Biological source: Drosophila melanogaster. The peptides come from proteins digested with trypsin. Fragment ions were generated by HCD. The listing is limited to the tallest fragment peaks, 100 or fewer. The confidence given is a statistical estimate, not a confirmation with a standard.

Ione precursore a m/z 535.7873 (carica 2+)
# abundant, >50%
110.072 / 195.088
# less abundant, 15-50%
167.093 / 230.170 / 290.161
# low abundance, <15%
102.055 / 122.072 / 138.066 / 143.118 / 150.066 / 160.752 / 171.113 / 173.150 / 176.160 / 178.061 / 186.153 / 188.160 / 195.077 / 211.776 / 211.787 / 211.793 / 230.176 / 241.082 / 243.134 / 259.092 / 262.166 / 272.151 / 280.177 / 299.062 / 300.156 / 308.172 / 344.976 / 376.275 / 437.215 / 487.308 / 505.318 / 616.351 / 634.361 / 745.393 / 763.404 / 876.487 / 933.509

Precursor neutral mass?
The value is 1069.560 Da, the product of (m/z − 1.00728) and 2.

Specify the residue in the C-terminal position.
K, that is, lysine.

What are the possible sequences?
1. HGLEEEK[TMT6plex] - near certain, 99%

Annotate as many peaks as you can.
y1	376.275
y2	505.318
y3	634.361
y4	763.404
y5	876.487
y6	933.509
b2	195.088
b3	308.172
b4	437.215
y2-H2O	487.308
y3-H2O	616.351
y4-H2O	745.393
b3-H2O	290.161
a2	167.093
a3	280.177
internal-GL-CO	143.118
internal-GL	171.113
internal-EE-H2O	241.082
internal-LE	243.134
internal-EE	259.092
internal-GLE	300.156
Imm-E	102.055
Imm-H	110.072
cleaved tag	230.170

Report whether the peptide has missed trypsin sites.
No.

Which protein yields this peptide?
Translationally-controlled tumor protein homolog (Tctp, Q9VGS2), residues 165 to 171 (other genes whose proteins hold it: 1).

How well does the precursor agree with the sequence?
The calculated value is m/z 535.7876, and the resulting error is -0.6 ppm.